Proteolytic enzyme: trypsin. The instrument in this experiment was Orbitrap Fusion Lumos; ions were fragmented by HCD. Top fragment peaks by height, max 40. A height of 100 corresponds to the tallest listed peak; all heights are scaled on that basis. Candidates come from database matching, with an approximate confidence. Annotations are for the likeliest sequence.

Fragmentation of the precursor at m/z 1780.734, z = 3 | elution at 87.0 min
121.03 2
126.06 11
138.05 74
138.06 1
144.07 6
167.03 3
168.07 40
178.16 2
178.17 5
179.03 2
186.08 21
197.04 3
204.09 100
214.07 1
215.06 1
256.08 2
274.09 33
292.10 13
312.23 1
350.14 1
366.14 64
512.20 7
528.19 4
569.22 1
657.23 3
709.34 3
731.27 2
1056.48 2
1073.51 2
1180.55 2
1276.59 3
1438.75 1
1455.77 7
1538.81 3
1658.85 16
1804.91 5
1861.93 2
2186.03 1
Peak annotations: none made
Top hit: unidentified